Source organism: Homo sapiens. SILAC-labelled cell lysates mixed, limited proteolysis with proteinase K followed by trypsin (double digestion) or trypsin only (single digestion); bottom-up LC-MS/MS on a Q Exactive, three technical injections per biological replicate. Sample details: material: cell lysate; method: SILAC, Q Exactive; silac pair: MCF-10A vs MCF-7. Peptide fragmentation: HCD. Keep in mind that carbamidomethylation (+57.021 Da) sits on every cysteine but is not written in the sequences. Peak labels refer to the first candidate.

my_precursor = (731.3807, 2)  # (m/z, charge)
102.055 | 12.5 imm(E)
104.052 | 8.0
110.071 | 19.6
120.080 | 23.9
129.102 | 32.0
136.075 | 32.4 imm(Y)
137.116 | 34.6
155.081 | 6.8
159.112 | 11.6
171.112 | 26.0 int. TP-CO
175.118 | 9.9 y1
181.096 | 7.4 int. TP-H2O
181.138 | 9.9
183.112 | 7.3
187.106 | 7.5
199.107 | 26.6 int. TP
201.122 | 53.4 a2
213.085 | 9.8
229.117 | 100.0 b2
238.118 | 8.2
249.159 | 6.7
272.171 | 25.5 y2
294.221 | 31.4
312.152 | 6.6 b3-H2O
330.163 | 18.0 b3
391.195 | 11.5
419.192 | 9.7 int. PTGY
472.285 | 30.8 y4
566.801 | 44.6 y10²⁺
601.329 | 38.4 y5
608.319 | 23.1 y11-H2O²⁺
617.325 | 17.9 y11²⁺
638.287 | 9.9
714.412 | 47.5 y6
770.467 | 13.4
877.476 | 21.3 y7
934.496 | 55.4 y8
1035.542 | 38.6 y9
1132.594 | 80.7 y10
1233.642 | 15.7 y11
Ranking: {"VETPTGYIESLPR": "99%"}
Modified residues: none
Molecular formula: C65H104N16O22
Theoretical neutral mass: 1460.7511 Da
Protein match: Nucleosome assembly protein 1-like 1 (NAP1L1, P55209)
Taxon: Homo sapiens